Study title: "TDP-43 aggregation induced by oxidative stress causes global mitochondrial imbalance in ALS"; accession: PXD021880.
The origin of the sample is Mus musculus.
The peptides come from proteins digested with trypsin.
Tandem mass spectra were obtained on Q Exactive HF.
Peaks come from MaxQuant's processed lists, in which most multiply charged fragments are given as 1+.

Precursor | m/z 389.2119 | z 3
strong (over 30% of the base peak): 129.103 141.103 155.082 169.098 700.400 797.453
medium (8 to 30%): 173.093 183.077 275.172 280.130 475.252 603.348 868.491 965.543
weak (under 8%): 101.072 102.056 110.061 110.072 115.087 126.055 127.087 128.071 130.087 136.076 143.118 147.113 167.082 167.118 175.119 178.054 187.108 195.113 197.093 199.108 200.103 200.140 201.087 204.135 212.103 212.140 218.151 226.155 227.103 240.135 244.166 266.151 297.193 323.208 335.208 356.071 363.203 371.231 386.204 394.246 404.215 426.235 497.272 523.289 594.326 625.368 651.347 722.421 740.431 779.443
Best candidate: EAPAPPKAE[+57.0215]AK, probability 75%; alternatively another sequence or form, probability 25%
Labelled peaks: y_1 = 147.113; y_2 = 218.151; y_3 = 404.215; y_4 = 475.252; y_5 = 603.348; y_6 = 700.400; y_7 = 797.453; y_8 = 868.491; y_9 = 965.543; b_2 = 201.087; y_1-H2O = 129.103; y_1-NH3 = 130.087; y_2-H2O = 200.140; y_3-H2O = 386.204; y_7-H2O = 779.443; y_8-NH3^2 = 426.235; b_2-H2O = 183.077; b_3-H2O = 280.130; a_1 = 102.056; a_2 = 173.093; int. AP-CO = 141.103; int. PP-CO = 167.118; int. AP = 169.098; int. PP = 195.113; int. PK = 226.155; int. APA = 240.135; int. PAP = 266.151; int. PKA = 297.193; int. PPK = 323.208; int. PAPP = 363.203; int. APPK = 394.246; int. PPKAE[+57.0215]A = 651.347